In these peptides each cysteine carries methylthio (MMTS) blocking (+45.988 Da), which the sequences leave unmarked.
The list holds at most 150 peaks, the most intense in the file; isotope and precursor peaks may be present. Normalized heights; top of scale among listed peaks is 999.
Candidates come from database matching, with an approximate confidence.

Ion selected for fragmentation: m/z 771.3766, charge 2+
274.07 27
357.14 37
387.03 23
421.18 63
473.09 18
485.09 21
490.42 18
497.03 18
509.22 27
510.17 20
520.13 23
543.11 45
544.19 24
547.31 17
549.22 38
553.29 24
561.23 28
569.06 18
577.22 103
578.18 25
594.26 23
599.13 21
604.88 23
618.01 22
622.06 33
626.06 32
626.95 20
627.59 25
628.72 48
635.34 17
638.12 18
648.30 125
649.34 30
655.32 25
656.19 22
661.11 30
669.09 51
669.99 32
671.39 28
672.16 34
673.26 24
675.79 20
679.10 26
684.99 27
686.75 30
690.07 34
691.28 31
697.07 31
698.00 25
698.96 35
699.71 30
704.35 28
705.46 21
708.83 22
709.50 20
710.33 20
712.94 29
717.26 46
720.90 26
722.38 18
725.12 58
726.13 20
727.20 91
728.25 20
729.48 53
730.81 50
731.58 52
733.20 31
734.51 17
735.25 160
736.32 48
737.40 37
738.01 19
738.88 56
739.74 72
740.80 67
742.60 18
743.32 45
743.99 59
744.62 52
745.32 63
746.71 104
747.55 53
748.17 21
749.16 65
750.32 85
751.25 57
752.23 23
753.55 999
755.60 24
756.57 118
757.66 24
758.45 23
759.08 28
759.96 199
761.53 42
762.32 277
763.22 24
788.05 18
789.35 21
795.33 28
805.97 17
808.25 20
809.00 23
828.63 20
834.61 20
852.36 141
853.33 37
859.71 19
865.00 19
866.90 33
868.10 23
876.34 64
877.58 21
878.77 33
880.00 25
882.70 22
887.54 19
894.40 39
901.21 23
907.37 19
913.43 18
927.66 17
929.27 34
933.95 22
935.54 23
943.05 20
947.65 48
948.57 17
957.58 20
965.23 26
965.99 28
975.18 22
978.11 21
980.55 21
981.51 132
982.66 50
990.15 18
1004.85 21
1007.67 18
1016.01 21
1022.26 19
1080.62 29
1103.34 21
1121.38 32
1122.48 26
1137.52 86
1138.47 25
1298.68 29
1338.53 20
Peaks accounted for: 387.03 -> b4-H2O | 421.18 -> y3 | 561.23 -> b6 | 577.22 -> y5 | 578.18 -> y5 isotope | 648.30 -> y6 | 649.34 -> y6 isotope | 762.32 -> precursor-H2O^2 | 795.33 -> y7 | 852.36 -> y8 | 853.33 -> y8 isotope | 876.34 -> b9-H2O | 894.40 -> b9 | 981.51 -> y9 | 982.66 -> y9 isotope | 1137.52 -> y11 | 1138.47 -> y11 isotope
Peptide candidates: {"GM(ox)SLGVEGFAGVM(ox)VR": "99%"}
Calculated mass: 1540.7378 Da | Precursor error: +0.6 ppm | Intensity explained: 19% | Protein: Arachidonate 12-lipoxygenase, 12R-type (ALOX12B, O75342) | Protein positions: 455-469 | Measured neutral mass: 1540.739 Da | Stretches of unproven order: G1-L4, G5-V6, G11-V12, M13-R15

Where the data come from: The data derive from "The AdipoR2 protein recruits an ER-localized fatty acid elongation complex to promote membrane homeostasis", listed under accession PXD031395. The study covers Caenorhabditis elegans and Homo sapiens. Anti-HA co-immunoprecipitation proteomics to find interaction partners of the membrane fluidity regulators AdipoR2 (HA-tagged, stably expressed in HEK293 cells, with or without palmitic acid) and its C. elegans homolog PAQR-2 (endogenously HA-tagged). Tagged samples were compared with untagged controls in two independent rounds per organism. Conditions of this sample: material: whole worms; extract: anti-HA immunoprecipitate; method: Orbitrap Fusion, CID ion trap. Digestion was done with trypsin. Ion dissociation was performed by CID. Fragment masses are of low resolution, good to about 0.5 m/z.